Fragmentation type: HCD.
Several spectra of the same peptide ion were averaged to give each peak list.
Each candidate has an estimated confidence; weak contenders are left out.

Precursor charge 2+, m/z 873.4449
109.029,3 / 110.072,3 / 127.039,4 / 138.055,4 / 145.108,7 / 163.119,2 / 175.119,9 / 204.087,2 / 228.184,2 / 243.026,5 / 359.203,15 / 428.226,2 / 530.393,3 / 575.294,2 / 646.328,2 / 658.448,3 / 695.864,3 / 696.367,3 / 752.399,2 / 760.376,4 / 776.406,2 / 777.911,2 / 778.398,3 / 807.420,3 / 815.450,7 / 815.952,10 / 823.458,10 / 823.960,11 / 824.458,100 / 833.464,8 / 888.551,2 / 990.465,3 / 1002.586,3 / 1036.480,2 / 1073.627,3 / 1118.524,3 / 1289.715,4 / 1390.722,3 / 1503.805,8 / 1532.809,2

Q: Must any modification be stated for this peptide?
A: Reportable modification: yes; an iTRAQ 4-plex tag on the N-terminus, an iTRAQ 4-plex tag on K2 and phosphorylation on S9.

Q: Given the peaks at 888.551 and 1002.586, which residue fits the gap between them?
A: The observed gap, 114.035, agrees with the residue mass of asparagine (N), 114.043.

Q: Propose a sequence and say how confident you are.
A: (itraq4)-LK(itraq4)QTENAFS(ph)PSR
Chance of being right: 99%

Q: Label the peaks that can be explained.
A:
intact tag	145.108
y1	175.119
y3	359.203
y4-98	428.226
b2	530.393
y5-98	575.294
y6-98	646.328
b3	658.448
y11-98^2	695.864
y11-98^2 13C	696.367
y7-98	760.376
precursor-98^2	824.458
b5	888.551
y9-98	990.465
b6	1002.586
b7	1073.627
y10-98	1118.524
b9-98	1289.715
y11-98	1390.722